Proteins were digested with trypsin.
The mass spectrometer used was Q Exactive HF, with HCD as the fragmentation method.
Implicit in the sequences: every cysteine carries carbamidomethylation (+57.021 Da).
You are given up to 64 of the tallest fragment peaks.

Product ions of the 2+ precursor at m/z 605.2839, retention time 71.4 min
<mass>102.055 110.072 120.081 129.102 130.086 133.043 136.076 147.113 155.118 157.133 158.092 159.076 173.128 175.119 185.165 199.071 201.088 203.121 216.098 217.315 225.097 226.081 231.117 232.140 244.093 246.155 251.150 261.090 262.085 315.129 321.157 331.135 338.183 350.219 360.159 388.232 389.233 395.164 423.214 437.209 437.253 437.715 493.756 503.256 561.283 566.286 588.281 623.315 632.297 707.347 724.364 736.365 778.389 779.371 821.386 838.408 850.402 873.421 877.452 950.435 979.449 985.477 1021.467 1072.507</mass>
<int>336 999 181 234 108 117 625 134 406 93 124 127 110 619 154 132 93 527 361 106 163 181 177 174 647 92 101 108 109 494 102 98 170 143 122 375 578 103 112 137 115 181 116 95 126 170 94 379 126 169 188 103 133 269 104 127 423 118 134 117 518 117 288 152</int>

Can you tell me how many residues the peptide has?
The peptide has 10 residues.

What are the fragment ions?
mz,ion
102.055,E immonium
120.081,F immonium
158.092,y1-NH3
175.119,y1
203.121,a2
231.117,b2
360.159,b3
503.256,y4
632.297,y5
779.371,y6
850.402,y7
979.449,y8

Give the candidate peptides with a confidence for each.
VMEAFEQAER 0.99
Apparently also in the isolation window: VLHEAEGHIVTCETNTGEVYR/4 at m/z 604.29, with y2 338.183, b3 350.219, y3 437.253, y5 623.315, y6 724.364, b7 736.365, y7 838.408, b8 873.421